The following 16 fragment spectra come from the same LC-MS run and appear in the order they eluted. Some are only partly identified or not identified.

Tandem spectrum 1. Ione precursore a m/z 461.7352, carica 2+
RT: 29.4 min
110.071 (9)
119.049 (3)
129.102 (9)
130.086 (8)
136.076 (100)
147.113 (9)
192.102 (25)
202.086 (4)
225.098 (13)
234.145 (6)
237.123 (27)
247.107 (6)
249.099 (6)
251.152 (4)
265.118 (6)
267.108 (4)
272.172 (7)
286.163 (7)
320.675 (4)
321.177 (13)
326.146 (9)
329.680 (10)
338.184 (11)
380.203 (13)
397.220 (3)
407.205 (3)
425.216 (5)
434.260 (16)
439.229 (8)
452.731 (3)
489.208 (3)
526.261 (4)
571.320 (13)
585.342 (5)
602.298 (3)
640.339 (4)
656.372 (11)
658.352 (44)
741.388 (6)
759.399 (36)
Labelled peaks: 110.071 [imm(H)], 129.102 [y1-H2O], 130.086 [y1-NH3], 136.076 [imm(Y)], 147.113 [y1], 225.098 [internal-SH], 234.145 [y2], 237.123 [a2], 247.107 [b2-H2O], 251.152 [internal-HL], 265.118 [b2], 286.163 [y5 2+], 320.675 [y6-H2O 2+], 321.177 [y3], 326.146 [internal-TSH], 329.680 [y6 2+], 338.184 [internal-SHL], 380.203 [y7 2+], 425.216 [internal-SHLS], 434.260 [y4], 439.229 [internal-TSHL], 452.731 [prec-H2O 2+], 489.208 [b4], 571.320 [y5], 602.298 [b5], 640.339 [y6-H2O], 658.352 [y6], 741.388 [y7-H2O], 759.399 [y7]
Peptide: YTSHLSSK (0.99)
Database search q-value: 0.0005

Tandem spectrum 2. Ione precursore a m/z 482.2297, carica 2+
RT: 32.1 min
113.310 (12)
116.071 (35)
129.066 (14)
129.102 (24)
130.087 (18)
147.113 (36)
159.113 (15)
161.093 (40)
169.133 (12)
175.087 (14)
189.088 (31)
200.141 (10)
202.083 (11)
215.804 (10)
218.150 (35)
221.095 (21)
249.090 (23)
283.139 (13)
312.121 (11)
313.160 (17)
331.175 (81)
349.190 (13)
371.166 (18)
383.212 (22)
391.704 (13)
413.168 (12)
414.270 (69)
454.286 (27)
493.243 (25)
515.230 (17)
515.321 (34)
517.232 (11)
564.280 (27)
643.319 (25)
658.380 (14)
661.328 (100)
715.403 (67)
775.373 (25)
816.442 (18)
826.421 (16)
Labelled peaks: 129.066 [internal-AG], 129.102 [y1-H2O], 130.087 [y1-NH3], 147.113 [y1], 161.093 [a2], 189.088 [b2], 202.083 [internal-SN], 283.139 [internal-NPA], 331.175 [y6 2+], 349.190 [y2], 493.243 [y4], 515.230 [internal-PAGSW[Oxidation]], 564.280 [y5], 643.319 [y6-H2O], 661.328 [y6], 775.373 [y7]
Peptide: TSNPAGSW[Oxidation]K (0.90)
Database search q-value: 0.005

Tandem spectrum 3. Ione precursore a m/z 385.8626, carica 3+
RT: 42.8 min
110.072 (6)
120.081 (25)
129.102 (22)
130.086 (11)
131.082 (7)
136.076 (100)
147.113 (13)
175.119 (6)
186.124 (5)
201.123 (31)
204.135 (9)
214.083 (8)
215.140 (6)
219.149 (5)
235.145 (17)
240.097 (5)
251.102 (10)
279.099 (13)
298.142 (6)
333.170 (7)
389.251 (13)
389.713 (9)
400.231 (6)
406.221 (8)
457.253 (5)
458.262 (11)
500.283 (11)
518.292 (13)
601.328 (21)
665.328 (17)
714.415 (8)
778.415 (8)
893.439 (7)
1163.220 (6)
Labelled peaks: 129.102 [y1-H2O], 130.086 [y1-NH3], 136.076 [imm(Y)], 147.113 [y1], 186.124 [y2-H2O], 204.135 [y2], 235.145 [a2], 251.102 [internal-YD-CO], 279.099 [internal-YD], 333.170 [y5 2+], 389.251 [y3], 389.713 [y6 2+], 500.283 [y4-H2O], 518.292 [y4], 601.328 [y5-CH4SO], 665.328 [y5], 714.415 [y6-CH4SO], 778.415 [y6], 893.439 [y7]
Peptide: VYDLM[Oxidation]EK[Carbamidomethyl]GK (0.75)

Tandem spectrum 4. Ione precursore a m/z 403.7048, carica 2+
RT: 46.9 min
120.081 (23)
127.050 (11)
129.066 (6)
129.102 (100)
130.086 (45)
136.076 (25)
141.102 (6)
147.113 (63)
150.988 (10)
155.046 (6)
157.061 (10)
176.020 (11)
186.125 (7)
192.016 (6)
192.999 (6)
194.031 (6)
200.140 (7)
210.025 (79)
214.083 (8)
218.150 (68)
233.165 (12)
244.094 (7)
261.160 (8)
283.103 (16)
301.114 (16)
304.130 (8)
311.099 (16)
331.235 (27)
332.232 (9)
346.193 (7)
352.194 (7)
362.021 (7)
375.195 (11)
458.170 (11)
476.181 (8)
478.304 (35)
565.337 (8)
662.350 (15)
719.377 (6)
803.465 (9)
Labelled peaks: 120.081 [imm(F)], 127.050 [a2], 129.102 [y1-H2O], 130.086 [y1-NH3], 147.113 [y1], 155.046 [b2], 200.140 [y2-H2O], 214.083 [a3], 218.150 [y2], 233.165 [internal-FI-CO], 261.160 [internal-FI], 311.099 [b4-H2O], 331.235 [y3], 375.195 [y7 2+], 458.170 [b5-H2O], 476.181 [b5], 478.304 [y4], 565.337 [y5]
Peptide: GD[Dehydrated]SSFIAK (0.80); alternatively GDS[Dehydrated]SFIAK (0.05)

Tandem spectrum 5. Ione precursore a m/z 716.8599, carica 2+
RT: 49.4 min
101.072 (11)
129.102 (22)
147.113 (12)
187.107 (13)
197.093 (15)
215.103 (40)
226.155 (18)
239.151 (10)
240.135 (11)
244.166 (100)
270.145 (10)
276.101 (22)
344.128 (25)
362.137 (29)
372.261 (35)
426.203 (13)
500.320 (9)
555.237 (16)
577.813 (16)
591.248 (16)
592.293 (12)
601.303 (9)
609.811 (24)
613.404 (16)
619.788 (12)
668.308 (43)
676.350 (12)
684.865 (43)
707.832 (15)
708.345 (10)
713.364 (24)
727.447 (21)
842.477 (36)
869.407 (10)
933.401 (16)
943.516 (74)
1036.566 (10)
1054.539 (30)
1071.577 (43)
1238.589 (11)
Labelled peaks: 101.072 [imm(Q)], 129.102 [y1-H2O], 147.113 [y1], 187.107 [a2], 197.093 [b2-H2O], 215.103 [b2], 226.155 [y2-H2O], 244.166 [y2], 276.101 [internal-M[Oxidation]Q], 344.128 [b3-H2O], 362.137 [b3], 372.261 [y3], 500.320 [y4], 577.813 [y10-CH4SO 2+], 591.248 [b5], 601.303 [y10-NH3 2+], 609.811 [y10 2+], 613.404 [y5], 684.865 [prec-CH4SO 2+], 708.345 [prec-NH3 2+], 727.447 [y6], 842.477 [y7], 869.407 [b8-CH4SO], 933.401 [b8], 943.516 [y8], 1071.577 [y9]
Peptide: [Formyl]-SVM[Oxidation]QTDNLQKPK (0.85)
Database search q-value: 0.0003

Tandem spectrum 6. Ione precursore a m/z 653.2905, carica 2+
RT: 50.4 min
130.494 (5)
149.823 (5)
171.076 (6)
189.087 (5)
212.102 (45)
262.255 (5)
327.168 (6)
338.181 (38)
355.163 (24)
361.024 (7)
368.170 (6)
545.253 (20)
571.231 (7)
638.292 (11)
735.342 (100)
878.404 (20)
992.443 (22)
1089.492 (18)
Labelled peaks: 189.087 [a2], 212.102 [internal-PN], 338.181 [y2], 355.163 [internal-PNE[Methyl]], 368.170 [y6 2+], 545.253 [y9 2+], 571.231 [b5], 638.292 [y5], 735.342 [y6], 878.404 [y7], 992.443 [y8], 1089.492 [y9]
Peptide: TDPNE[Methyl]PANDYR (0.90)
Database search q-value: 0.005

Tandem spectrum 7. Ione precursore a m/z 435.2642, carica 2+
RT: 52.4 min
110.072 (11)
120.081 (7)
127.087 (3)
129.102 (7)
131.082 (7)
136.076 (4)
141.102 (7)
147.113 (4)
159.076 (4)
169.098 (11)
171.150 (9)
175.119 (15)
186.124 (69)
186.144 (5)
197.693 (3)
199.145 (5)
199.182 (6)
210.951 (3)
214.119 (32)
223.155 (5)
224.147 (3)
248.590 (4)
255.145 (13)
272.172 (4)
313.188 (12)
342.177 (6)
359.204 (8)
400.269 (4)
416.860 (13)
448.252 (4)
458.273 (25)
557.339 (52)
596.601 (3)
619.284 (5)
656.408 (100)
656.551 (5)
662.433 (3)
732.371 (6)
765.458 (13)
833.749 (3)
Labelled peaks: 171.150 [internal-VV-CO], 175.119 [y1], 186.124 [a2], 199.145 [internal-VV], 214.119 [b2], 255.145 [y2-NH3], 272.172 [y2], 313.188 [b3], 342.177 [y3-NH3], 359.204 [y3], 458.273 [y4], 557.339 [y5], 656.408 [y6]
Peptide: NVVVVSPR (0.99)
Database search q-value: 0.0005

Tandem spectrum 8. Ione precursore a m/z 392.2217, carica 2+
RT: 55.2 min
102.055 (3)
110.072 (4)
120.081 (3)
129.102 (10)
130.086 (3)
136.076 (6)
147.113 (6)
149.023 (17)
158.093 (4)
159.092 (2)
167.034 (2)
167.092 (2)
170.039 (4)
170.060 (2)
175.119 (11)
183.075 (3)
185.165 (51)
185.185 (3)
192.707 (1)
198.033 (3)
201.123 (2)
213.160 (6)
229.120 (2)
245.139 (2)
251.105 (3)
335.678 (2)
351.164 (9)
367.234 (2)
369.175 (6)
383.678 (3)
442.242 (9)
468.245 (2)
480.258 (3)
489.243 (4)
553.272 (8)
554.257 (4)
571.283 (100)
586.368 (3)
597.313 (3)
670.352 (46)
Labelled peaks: 102.055 [imm(E)], 158.093 [y1-NH3], 175.119 [y1], 185.165 [a2], 201.123 [internal-VE-CO], 213.160 [b2], 229.120 [internal-VE], 335.678 [y6 2+], 442.242 [y4], 553.272 [y5-H2O], 554.257 [y5-NH3], 571.283 [y5], 670.352 [y6]
Peptide: LVED[Dehydrated]GIR (0.85)
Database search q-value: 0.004

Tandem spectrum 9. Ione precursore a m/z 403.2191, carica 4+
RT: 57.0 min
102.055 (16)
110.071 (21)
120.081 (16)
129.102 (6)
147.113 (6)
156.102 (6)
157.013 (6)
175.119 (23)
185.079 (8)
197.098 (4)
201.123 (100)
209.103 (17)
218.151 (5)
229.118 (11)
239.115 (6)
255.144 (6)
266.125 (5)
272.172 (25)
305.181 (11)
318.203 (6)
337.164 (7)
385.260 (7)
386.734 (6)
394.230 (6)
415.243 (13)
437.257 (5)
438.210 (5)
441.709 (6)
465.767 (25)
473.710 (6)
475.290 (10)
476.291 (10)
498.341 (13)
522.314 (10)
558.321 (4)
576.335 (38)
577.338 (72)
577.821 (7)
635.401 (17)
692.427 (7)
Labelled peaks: no ion series assigned
Peptide: no confident match

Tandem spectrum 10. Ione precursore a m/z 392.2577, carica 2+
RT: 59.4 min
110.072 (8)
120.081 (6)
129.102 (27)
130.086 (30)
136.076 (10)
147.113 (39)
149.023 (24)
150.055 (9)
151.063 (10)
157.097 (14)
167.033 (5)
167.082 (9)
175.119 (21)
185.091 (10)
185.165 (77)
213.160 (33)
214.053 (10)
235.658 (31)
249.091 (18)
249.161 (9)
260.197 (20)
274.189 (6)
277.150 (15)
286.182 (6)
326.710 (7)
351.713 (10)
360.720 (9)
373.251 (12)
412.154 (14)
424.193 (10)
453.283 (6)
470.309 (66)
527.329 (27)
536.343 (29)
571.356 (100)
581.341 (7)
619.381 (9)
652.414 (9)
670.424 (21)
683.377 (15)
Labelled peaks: 175.119 [y1], 185.165 [a2], 213.160 [b2], 235.658 [y4 2+], 274.189 [y2], 286.182 [y5 2+], 326.710 [y6-H2O 2+], 373.251 [y3], 453.283 [y4-NH3], 470.309 [y4], 571.356 [y5], 652.414 [y6-H2O], 670.424 [y6]
Peptide: LVTPVVR (0.99)
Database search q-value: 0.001

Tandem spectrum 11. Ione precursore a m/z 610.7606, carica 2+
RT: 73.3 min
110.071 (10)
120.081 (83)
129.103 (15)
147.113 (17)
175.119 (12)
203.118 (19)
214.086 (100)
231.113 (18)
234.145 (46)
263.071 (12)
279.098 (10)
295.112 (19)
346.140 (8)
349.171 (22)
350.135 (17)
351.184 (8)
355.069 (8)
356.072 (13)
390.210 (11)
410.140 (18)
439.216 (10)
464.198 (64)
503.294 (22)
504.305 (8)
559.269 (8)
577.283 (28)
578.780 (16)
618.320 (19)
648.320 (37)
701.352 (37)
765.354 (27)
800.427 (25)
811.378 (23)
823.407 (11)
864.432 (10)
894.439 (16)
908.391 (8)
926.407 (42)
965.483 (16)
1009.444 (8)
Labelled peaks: 120.081 [imm(F)], 129.103 [y1-H2O], 147.113 [y1], 231.113 [b2-CH4SO], 234.145 [y2], 263.071 [internal-M[Oxidation]D], 279.098 [internal-DY], 295.112 [b2], 346.140 [b3-CH4SO], 349.171 [y3], 350.135 [internal-DYA], 410.140 [b3], 464.198 [y4], 559.269 [y5-H2O], 577.283 [y5], 648.320 [y6], 811.378 [y7], 908.391 [y8-H2O], 926.407 [y8], 1009.444 [y9-CH4SO]
Peptide: FM[Oxidation]DYALN[Deamidated]DSK (0.99)
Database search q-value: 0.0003

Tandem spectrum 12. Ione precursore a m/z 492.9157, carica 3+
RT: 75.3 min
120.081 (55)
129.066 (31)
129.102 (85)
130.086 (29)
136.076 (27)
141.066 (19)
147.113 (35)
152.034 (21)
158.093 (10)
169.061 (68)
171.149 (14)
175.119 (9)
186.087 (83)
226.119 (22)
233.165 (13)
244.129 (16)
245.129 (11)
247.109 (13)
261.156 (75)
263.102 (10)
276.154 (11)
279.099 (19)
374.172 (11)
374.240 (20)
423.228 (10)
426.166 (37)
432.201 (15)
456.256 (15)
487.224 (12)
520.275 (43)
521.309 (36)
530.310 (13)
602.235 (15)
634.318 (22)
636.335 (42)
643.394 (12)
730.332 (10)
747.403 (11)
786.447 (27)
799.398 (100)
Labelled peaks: 120.081 [imm(F)], 129.102 [y1-H2O], 130.086 [y1-NH3], 147.113 [y1], 276.154 [y2], 374.172 [internal-PFE], 423.228 [y3], 520.275 [y4], 602.235 [b5], 634.318 [y5], 730.332 [b6], 747.403 [y6]
Peptide: [Formyl]-TNKDDKLNPFEK (0.80)

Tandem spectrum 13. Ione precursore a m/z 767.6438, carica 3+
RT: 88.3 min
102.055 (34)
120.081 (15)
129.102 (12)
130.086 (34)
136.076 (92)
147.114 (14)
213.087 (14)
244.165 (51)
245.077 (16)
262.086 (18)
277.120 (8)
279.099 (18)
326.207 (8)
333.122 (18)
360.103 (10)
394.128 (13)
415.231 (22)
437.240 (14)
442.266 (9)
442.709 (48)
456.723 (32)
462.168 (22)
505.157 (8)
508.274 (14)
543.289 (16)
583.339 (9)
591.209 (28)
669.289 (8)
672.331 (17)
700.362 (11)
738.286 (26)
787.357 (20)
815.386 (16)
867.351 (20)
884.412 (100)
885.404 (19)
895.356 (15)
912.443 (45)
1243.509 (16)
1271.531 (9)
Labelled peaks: no ion series assigned
Peptide: none found

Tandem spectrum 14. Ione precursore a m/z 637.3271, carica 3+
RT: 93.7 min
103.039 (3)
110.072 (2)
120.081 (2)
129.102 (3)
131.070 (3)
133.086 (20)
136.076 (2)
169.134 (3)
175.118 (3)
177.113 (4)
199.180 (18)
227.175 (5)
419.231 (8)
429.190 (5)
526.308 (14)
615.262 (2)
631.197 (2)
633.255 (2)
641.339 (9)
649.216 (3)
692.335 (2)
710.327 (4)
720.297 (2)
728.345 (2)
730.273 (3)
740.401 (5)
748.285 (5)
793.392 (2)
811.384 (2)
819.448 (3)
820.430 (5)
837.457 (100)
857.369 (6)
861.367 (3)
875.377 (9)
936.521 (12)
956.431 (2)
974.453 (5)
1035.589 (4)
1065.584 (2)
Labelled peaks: 110.072 [imm(H)], 175.118 [y1], 199.180 [a2], 227.175 [b2], 419.231 [y7 2+], 526.308 [y4], 641.339 [y5], 710.327 [b7-H2O], 728.345 [b7], 740.401 [y6], 811.384 [b8-CH4SO], 819.448 [y7-H2O], 820.430 [y7-NH3], 837.457 [y7], 857.369 [b8-H2O], 875.377 [b8], 936.521 [y8], 956.431 [b9-H2O], 974.453 [b9], 1035.589 [y9]
Peptide: LLD[Dehydrated]TDTSM[Oxidation]VVPVDTHIR (0.25); alternatively LLDTD[Dehydrated]TSM[Oxidation]VVPVDTHIR (0.25); alternatively LLDT[Dehydrated]DTSM[Oxidation]VVPVDTHIR (0.15); alternatively LLDTDT[Dehydrated]SM[Oxidation]VVPVDTHIR (0.15)

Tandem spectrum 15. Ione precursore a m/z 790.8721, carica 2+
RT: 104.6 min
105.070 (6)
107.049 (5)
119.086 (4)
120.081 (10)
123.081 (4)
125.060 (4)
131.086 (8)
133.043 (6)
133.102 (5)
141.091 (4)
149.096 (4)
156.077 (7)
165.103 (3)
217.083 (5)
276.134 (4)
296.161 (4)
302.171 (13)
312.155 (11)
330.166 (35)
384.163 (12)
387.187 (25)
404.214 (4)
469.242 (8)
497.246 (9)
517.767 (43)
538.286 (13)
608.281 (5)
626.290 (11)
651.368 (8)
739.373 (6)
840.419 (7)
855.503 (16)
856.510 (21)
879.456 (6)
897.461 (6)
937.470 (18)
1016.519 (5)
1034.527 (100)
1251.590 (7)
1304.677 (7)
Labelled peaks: 133.043 [imm(C(cam))], 156.077 [y1], 217.083 [b2], 296.161 [internal-PPT], 302.171 [a3], 312.155 [b3-H2O], 330.166 [b3], 384.163 [y5], 387.187 [b4], 469.242 [y10 2+], 497.246 [y6], 517.767 [y11 2+], 538.286 [internal-PPTIE], 608.281 [y7-H2O], 626.290 [y7], 651.368 [internal-PPTIEI], 739.373 [y8], 840.419 [y9], 937.470 [y10], 1016.519 [y11-H2O], 1034.527 [y11], 1251.590 [y13]
Peptide: [Formyl]-STLGC[Carbamidomethyl]PPTIEIGGGGH (0.85)
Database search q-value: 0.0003

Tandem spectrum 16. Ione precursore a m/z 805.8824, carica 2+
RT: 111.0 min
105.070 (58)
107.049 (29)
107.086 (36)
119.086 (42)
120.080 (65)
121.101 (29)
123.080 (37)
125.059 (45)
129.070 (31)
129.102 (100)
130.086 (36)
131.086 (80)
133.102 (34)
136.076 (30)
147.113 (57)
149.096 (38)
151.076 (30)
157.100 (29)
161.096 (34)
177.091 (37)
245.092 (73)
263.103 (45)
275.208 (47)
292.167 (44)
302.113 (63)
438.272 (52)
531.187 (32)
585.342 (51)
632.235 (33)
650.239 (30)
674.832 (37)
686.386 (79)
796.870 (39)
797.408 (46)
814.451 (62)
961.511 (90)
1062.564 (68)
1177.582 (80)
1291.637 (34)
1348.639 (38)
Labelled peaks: 120.080 [imm(F)], 129.102 [y1-H2O], 130.086 [y1-NH3], 136.076 [imm(Y)], 147.113 [y1], 245.092 [b2-H2O], 263.103 [b2], 275.208 [y2], 292.167 [internal-YK], 302.113 [b3-H2O], 438.272 [y3], 531.187 [b5-H2O], 585.342 [y4], 632.235 [b6-H2O], 650.239 [b6], 674.832 [y11 2+], 686.386 [y5], 796.870 [prec-H2O 2+], 814.451 [y6], 961.511 [y7], 1062.564 [y8], 1177.582 [y9], 1291.637 [y10], 1348.639 [y11]
Peptide: [Formyl]-FSGNDTFQTFYKK (0.80); alternatively FS[Formyl]GNDTFQTFYKK (0.10)

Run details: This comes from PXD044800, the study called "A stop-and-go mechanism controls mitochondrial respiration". organism=Saccharomyces cerevisiae. The study asks how assembly of respiratory complex IV and ATP synthase (complex V) is coordinated in yeast mitochondria, identifying the protein Mra1 as a brake on complex IV assembly. Mitochondria from wild-type and knockout yeast were analysed by complexome profiling (blue-native gel slices) and by differential label-free proteomics of triplicate mitochondrial preparations. Mitochondria solubilised in digitonin for blue-native PAGE slices, or in Laemmli buffer for SDS-PAGE sections; in-gel tryptic digestion; nano-LC C18 reversed phase; Orbitrap Exploris 480, positive mode, data-dependent HCD MS/MS, label-free. Recorded for this sample: material: mitochondria. Digested with trypsin. Spectrometer: Orbitrap Exploris 480.